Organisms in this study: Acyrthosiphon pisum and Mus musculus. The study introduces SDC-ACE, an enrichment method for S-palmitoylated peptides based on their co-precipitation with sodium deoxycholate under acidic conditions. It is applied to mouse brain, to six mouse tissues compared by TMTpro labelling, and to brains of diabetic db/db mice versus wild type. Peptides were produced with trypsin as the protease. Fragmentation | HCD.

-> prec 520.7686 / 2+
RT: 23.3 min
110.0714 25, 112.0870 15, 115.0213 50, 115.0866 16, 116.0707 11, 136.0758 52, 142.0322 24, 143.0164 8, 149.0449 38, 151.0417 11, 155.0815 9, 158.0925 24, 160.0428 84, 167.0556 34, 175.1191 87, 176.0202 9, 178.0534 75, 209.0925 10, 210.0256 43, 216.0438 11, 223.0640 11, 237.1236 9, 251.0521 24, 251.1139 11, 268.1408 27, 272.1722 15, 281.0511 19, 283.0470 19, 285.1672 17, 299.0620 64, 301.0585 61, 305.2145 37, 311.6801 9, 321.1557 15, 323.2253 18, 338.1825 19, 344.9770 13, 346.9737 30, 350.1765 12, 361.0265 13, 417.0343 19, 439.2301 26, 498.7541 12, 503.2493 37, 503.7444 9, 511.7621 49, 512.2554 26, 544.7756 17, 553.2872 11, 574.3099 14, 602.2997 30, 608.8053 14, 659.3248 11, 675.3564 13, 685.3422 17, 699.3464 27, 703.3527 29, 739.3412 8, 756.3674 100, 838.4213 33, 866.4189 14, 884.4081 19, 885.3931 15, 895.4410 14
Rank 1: QRGPYTYR
Reliability: high
Other contenders: none close
Modifications: none | Elemental formula: C46H69N15O13 | Theoretical neutral mass: 1039.5199 Da | Cleavages seen: 5 of 7 | Neutral mass: 1039.523 Da | Order not fixed by the main ion series: Q1-R2, P4-Y5
Ion assignments:
175.12	y1 +R
338.18	y2 +Y
439.23	y3 +T
699.35	y5 +PY
350.18	y5++
756.37	y6 +G
285.17	b2 +QR
602.30	b5 +GPY
703.35	b6 +T
866.42	b7 +Y
158.09	y1-NH3
321.16	y2-NH3
739.34	y6-NH3
895.44	y7-NH3
268.14	b2-NH3
685.34	b6-H2O
574.31	a5
675.36	a6
838.42	a7
511.76	prec-H2O++
512.26	prec-NH3++
112.09	imm(R-NH3)
136.08	imm(Y)